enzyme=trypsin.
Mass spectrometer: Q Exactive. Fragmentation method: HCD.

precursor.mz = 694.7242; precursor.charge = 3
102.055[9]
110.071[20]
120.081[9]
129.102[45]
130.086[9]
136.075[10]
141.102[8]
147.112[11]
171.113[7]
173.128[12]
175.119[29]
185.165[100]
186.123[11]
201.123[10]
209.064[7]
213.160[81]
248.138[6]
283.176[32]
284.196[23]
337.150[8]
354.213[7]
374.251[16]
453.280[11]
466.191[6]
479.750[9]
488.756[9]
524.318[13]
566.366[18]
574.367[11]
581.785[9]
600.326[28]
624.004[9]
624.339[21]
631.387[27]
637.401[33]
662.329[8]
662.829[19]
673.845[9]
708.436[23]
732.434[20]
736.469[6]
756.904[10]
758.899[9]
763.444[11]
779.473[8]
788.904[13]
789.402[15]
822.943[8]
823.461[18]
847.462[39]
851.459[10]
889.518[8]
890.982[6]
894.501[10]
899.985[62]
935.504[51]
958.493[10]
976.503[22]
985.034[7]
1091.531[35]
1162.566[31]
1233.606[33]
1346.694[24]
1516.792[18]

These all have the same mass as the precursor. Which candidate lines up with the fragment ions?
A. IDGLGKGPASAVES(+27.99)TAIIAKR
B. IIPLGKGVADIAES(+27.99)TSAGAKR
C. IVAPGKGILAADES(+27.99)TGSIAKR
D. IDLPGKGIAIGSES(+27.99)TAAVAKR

IVAPGKGILAADES(+27.99)TGSIAKR, option C. b and y ions matched to peaks: 3 for A, 4 for B, 25 for C and 3 for D.

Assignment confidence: 0.90
Fragment matches: 185.165 a2, 213.160 b2, 899.985 y18^2+, 935.504 y19^2+, 847.462 y8, 1091.531 y10, 1233.606 y12, 283.176 internal PGK, 1162.566 y11, 175.119 y1, 600.326 y18^3+, 631.387 y6, 1346.694 y13, 284.196 b3, 976.503 y9, 624.339 y19^3+ isotope, 732.434 y7, 566.366 b6, 1516.792 y15, 374.251 y3, 173.128 internal SI-CO, 186.123 internal GK, 453.280 internal PGKGI, 574.367 y5, 851.459 y17^2+, 201.123 internal SI, 958.493 y9-H2O, 624.004 y19^3+, 673.845 y13^2+, 102.055 imm(E), 488.756 y9^2+, 758.899 y15^2+, 581.785 y11^2+, 479.750 y9-H2O^2+, 822.943 y16^2+, 354.213 internal APGK, 985.034 y20^2+, 171.113 internal VA, 736.469 b8, 890.982 y18-H2O^2+